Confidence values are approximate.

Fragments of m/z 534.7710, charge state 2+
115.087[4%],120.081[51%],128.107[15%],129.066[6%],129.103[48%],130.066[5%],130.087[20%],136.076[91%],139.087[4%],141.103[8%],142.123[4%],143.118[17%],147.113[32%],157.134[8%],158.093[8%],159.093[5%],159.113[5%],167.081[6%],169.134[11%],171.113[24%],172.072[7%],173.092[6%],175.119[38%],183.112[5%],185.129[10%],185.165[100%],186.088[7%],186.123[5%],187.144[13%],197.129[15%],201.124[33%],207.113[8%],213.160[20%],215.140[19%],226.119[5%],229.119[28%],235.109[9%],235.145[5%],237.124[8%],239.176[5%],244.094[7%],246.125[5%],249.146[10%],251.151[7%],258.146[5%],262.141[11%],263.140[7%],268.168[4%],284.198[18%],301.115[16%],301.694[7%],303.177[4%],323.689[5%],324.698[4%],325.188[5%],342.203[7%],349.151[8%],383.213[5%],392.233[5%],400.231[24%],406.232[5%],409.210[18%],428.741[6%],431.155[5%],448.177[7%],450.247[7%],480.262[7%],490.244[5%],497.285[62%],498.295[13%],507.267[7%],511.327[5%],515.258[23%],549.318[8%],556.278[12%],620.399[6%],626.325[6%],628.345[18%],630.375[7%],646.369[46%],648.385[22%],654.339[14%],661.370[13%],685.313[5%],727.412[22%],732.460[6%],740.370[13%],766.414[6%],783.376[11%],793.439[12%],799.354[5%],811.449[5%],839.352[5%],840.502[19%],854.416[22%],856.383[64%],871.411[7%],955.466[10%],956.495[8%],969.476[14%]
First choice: VIGNEFFDK
Posterior probability: 0.99
Mods: none
Molecular formula: C50H73N11O15
Monoisotopic mass: 1067.5288 Da
Share of listed intensity explained: 28%
Bond coverage: 6 of 8
Matched peaks:
mz,ion
120.081,F immonium
129.103,y1-18
130.087,y1-17
147.113,y1
185.165,a2
213.160,b2
262.141,y2
301.115,int. GNE
409.210,y3
556.278,y4
839.352,y7-17
856.383,y7
969.476,y8
Likely also present: VALVYGQMNEPPGAR, charge 3, m/z 534.61; its peaks: b2 171.113, y1 175.119, b3 284.198, y3 303.177, y4 400.231, y5 497.285, y6 626.325, y7 740.370, y8 871.411

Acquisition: The sample comes from Bombyx mori. Conditions of this sample: material: whole animal; time: pupa, day 3 post-pupation; stage: pupa. The enzyme used for digestion was trypsin. MS/MS on Orbitrap Exploris 480, fragmentation by HCD.